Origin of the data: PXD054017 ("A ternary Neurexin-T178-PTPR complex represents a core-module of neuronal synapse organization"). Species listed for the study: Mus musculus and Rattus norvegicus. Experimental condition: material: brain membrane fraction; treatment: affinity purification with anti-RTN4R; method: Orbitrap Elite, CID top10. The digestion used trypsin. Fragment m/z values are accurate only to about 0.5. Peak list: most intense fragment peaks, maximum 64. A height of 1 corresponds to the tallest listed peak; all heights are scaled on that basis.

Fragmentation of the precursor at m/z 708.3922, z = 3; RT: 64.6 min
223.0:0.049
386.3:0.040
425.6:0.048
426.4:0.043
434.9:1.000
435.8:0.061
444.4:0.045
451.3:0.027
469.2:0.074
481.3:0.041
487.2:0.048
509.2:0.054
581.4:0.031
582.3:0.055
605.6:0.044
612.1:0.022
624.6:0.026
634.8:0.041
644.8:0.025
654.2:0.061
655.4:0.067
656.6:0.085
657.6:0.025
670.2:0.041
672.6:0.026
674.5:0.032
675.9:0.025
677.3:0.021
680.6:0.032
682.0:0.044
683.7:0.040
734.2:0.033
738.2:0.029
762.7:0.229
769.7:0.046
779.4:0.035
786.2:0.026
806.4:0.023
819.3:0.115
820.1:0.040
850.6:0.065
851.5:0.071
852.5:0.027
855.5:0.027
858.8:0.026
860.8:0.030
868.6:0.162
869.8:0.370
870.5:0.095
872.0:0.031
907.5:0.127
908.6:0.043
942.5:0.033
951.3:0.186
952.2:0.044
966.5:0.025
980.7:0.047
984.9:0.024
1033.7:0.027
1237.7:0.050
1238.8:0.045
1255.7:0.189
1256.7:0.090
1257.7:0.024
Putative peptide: [Formyl]-GHYTIGKEIIDPVLDRIR - 85%; or another sequence or form - 15%
Modified residues: formylation on the N-terminus
Theoretical neutral mass: 2122.1535 Da
From protein: Tubulin alpha-4A chain (Tuba4a, P68368)
Residues: 106-123
Organism: Mus musculus
Measured neutral mass: 2122.155 Da
Residues whose order the peaks leave open: G1-H2, G6-E8, I9-D11, P12-V13, L14-D15, R16-R18
Assigned peaks: y3 +RIR (444.4), y5 +LD (672.6), y7 +PV (868.6), y7(2+) (434.9), y10(2+) +IID (605.6), y13(2+) +GKE (762.7), y14(2+) +I (819.3), y15(2+) +T (869.8), y16(2+) +Y (951.3), b4 (487.2), b11 (1255.7), y5-17 (655.4), y7-18 (850.6), y7-17 (851.5), b4-18 (469.2), b5-18 (582.3), y7-17 iso1 (852.5), b11 iso1 (1256.7)